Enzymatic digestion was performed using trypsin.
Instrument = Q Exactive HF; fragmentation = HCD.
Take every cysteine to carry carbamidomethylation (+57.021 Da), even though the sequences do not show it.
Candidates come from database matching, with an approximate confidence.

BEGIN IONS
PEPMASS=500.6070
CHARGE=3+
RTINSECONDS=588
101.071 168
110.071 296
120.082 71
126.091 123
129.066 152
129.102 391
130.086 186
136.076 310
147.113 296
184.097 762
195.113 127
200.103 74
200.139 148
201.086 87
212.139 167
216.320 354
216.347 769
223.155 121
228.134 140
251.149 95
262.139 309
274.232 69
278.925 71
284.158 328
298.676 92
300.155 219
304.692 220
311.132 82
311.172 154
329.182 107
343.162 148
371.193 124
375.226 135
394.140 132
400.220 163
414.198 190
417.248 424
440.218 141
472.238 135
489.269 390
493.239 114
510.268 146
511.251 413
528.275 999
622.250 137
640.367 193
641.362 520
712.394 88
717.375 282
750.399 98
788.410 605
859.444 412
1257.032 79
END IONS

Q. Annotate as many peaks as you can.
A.
147.113	y1
262.139	y2
375.226	y3
489.269	y4
717.375	y5
788.410	y6
859.444	y7
200.139	b2
329.182	b3
400.220	b4
528.275	b5
641.362	b6
712.394	b7
129.102	y1-H2O
130.086	y1-NH3
472.238	y4-NH3
311.172	b3-H2O
510.268	b5-H2O
511.251	b5-NH3
200.103	int(AQ)
201.086	int(AE)
228.134	int(NL)
300.155	int(AK[Succinyl])
343.162	int(K[Succinyl]N)
371.193	int(AAK[Succinyl])
414.198	int(AK[Succinyl]N)
101.071	imm. Q

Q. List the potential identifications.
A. KAEAQIAAK[Succinyl]NLDK [99%]

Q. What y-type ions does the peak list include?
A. y1, y2, y3, y4, y5, y6 and y7.

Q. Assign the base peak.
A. The peak at m/z 528.275 comes from b5, that is, the first 5 residues (KAEAQ), charge 1+.

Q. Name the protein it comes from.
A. Aspartate aminotransferase, mitochondrial (Got2, P05202), residues 82 to 94.